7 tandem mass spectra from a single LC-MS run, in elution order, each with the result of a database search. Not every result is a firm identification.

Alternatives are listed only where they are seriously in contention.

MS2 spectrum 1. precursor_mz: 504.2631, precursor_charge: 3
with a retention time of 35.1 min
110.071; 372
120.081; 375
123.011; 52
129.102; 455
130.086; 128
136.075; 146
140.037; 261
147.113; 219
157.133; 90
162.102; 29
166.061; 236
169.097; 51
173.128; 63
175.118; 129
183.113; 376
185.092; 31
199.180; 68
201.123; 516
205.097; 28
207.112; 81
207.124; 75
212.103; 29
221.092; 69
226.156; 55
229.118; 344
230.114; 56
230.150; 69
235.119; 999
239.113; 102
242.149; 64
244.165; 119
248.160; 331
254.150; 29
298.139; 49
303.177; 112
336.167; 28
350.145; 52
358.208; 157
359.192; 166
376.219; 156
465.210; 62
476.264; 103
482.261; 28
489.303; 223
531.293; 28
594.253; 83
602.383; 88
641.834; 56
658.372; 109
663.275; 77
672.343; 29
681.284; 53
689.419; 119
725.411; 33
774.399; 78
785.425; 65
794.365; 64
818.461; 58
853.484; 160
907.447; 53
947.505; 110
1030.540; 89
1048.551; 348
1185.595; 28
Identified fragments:
110.071	Imm-H
129.102	y1-H2O
130.086	y1-NH3
147.113	y1
201.123	a2
207.124	PH-CO internal
212.103	QT-H2O internal
229.118	b2
230.114	QT internal
230.150	y2-H2O
235.119	PH internal
239.113	HT internal
242.149	IQ internal
248.160	y2
336.167	PHT internal
350.145	DPH internal
358.208	y3-H2O
359.192	y3-NH3
376.219	y3
465.210	PHTE internal
489.303	y4
594.253	PHTEE internal
602.383	y5
641.834	y11++
681.284	PHTEES internal
689.419	y6
818.461	y7
947.505	y8
1030.540	y9-H2O
1048.551	y9
Possible peptides:
#1 IDPHTEESLIQTK (99%)
Precursor error: -0.0 ppm
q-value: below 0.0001
Neutral mass: 1509.767 Da
Stretches of unproven order: I1-D2, P3-H4

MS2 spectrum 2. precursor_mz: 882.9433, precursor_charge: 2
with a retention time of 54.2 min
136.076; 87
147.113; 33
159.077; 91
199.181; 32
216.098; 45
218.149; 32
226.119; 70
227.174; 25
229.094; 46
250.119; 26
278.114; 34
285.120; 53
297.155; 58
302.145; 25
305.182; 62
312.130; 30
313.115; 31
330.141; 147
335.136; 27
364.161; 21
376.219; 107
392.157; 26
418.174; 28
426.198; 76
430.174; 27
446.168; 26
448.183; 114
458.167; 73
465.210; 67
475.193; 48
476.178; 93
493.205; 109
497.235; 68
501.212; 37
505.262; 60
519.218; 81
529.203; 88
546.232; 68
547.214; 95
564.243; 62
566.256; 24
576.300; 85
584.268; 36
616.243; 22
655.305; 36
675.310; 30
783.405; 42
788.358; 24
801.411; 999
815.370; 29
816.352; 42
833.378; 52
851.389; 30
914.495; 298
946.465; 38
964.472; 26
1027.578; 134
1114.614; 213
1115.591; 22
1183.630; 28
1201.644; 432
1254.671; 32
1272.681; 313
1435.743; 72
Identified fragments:
136.076	Imm-Y
147.113	y1
159.077	b2
199.181	LL-CO internal
216.098	b3
218.149	y2
226.119	PQ internal
227.174	LL internal
229.094	GGN internal
250.119	NY-CO internal
278.114	NY internal
297.155	PQA internal
302.145	a4
305.182	y3
312.130	b4-H2O
313.115	b4-NH3
330.141	b4
335.136	GNY internal
376.219	y4
392.157	GGNY internal
426.198	PQAE internal
465.210	a5
475.193	b5-H2O
476.178	b5-NH3
493.205	b5
497.235	PQAEA internal
505.262	y5
546.232	b6-H2O
547.214	b6-NH3
564.243	b6
576.300	y6
584.268	PQAEAS internal
783.405	y8-H2O
801.411	y8
833.378	b9-H2O
851.389	b9
914.495	y9
946.465	b10-H2O
964.472	b10
1027.578	y10
1114.614	y11
1183.630	y12-H2O
1201.644	y12
1254.671	y13-H2O
1272.681	y13
1435.743	y14
Possible peptides:
#1 TGGNYASSLLPQAEASAK (99%)
Precursor error: +1.7 ppm
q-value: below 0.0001
Neutral mass: 1763.872 Da
Stretches of unproven order: T1-G2, P11-Q12

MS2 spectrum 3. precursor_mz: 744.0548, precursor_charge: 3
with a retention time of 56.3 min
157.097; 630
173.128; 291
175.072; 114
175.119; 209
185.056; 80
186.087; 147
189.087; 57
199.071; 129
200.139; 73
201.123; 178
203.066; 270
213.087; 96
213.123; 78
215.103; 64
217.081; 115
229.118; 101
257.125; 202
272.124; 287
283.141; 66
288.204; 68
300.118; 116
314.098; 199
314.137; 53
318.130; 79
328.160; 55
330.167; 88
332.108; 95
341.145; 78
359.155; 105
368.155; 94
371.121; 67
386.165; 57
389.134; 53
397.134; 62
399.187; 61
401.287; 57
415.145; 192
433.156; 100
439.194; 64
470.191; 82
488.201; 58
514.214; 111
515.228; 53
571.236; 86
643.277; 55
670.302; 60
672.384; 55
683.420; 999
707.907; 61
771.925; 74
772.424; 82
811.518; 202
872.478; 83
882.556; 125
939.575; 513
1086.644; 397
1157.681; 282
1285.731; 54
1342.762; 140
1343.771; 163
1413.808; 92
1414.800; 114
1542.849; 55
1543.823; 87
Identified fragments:
157.097	b2
173.128	TV-CO internal
175.072	DS-CO internal
175.119	y1
185.056	DS-H2O internal
186.087	GQ internal
189.087	SE-CO internal
199.071	SE-H2O internal
200.139	AK internal
201.123	TV internal
203.066	DS internal
215.103	VD internal
217.081	SE internal
229.118	VE internal
257.125	AGQ internal
272.124	b3
283.141	PGQ internal
288.204	y2
300.118	SET-H2O internal
314.098	DSE-H2O internal
318.130	SET internal
328.160	AGQA internal
330.167	ETV internal
332.108	DSE internal
341.145	b4-H2O
359.155	b4
386.165	EAGQ internal
401.287	y3
433.156	DSET internal
470.191	b5-H2O
488.201	b5
571.236	b6-H2O
670.302	b7-H2O
683.420	y6
771.925	y15++
772.424	y15++ isotope
811.518	y7
882.556	y8
939.575	y9
1086.644	y10
1157.681	y11
1285.731	y12
1342.762	y13
1343.771	y13 isotope
1413.808	y14
1414.800	y14 isotope
1542.849	y15
Possible peptides:
#1 GVDSETVEAGQAFGAKPGQILR (99%)
Precursor error: +1.6 ppm
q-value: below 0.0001
Neutral mass: 2229.143 Da
Stretches of unproven order: G1-V2, T6-V7, P17-Q19

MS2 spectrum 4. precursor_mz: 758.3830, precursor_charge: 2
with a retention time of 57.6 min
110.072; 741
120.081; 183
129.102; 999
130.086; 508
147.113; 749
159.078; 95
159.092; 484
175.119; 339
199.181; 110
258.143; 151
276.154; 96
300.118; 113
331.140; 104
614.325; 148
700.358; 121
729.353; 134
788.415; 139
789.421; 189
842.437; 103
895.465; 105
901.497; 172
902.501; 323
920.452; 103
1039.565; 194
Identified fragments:
110.072	Imm-H
120.081	Imm-F
129.102	y1-H2O
130.086	y1-NH3
147.113	y1
159.092	Imm-W
258.143	y2-H2O
276.154	y2
331.140	b3
788.415	y7
901.497	y8
Possible peptides:
#1 WGSFHLLAEQAEK (90%)
Precursor error: -0.2 ppm
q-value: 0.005
Neutral mass: 1514.751 Da
Stretches of unproven order: W1-S3, F4-H5, L7-A11

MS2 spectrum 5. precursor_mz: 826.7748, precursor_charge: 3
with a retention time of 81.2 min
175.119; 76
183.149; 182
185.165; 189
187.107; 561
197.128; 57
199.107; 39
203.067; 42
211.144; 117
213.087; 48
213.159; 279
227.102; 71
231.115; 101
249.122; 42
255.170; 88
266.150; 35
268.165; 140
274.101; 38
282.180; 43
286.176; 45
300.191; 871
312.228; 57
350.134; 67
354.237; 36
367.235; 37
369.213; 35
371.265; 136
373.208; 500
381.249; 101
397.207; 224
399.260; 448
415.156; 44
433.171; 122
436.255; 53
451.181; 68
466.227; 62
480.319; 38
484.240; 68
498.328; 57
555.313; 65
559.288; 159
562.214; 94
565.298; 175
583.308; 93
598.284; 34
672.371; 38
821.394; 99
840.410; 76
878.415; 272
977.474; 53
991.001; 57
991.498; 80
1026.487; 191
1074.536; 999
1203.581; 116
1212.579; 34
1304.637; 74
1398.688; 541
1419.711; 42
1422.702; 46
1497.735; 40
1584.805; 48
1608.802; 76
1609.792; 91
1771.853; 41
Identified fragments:
187.107	b2
268.165	PLG internal
274.101	GES internal
282.180	b3-H2O
300.191	b3
312.228	VLV internal
367.235	VPLG internal
371.265	a4
373.208	y3
381.249	b4-H2O
397.207	PLGE internal
399.260	b4
480.319	b5-H2O
484.240	PLGES internal
498.328	b5
559.288	y4
583.308	PLGESV internal
598.284	PDEQK internal
672.371	y5
991.001	y17++
991.498	y17++ isotope
1398.688	y11
Possible peptides:
#1 SVLVVPLGESVPDEQKEIWPEK (90%)
Precursor error: -1.1 ppm
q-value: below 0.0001
Neutral mass: 2477.303 Da
Stretches of unproven order: S1-V2, P6-V11, P12-E17, P20-K22

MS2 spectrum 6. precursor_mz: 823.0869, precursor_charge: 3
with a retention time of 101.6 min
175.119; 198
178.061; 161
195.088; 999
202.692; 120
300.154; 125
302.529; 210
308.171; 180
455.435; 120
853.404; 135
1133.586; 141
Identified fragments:
175.119	y1
195.088	b2
308.171	b3
853.404	b8
Possible peptides:
#1 GHLTDDTLVATVM(ox)SNLGLHVAMR (40%)
#2 GHLTDDTLVATVMSNLGLHVAM(ox)R (20%)
The fragments leave the site open.
Neutral mass: 2466.239 Da

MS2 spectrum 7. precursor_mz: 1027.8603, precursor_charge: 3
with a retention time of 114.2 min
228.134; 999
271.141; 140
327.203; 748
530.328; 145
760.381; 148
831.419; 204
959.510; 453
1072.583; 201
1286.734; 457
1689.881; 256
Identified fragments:
228.134	b2
271.141	VGN internal
327.203	b3
530.328	y4
760.381	y6
831.419	y7
959.510	y8
1072.583	y9
1286.734	y11
1689.881	y15
Possible peptides:
#1 NLVGNYITSLDMAGC(cam)SVTLLKADDELLR (90%)
Precursor error: +2.2 ppm
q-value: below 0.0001
Neutral mass: 3080.559 Da
Stretches of unproven order: N1-L2, G4-A13, G14-V17, T18-L19, E25-R28

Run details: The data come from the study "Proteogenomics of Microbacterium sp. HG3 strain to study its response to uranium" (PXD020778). The sample comes from Microbacterium sp. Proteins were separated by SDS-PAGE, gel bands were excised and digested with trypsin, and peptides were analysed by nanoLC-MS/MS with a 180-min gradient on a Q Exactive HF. Conditions of this sample: strain: HG3. Proteolysis: trypsin. Instrument used: Q Exactive HF.